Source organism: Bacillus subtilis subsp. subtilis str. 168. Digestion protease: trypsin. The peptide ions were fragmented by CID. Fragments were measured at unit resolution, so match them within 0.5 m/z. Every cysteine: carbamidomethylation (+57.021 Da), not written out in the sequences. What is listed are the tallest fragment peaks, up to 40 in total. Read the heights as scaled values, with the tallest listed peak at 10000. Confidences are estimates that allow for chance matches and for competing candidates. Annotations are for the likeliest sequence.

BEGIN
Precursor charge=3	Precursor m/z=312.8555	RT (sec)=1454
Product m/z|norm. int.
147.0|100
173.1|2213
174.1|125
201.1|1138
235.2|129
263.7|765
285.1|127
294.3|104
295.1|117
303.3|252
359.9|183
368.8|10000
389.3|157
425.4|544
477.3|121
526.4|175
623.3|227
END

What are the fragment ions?
263.7: y4 2+
623.3: y5 +P
368.8: y6 2+ +L
425.4: y7 2+ +L
201.1: b2 +SL
303.3: y5-H2O 2+
173.1: a2

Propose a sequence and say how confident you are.
1. SLLPHLEK (confidence 99%)

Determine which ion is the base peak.
The m/z 368.8 peak is y6 2+, meaning the last 6 residues (LPHLEK), charge 2+.

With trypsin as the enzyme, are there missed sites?
Zero.

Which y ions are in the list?
y4, y5, y6 and y7.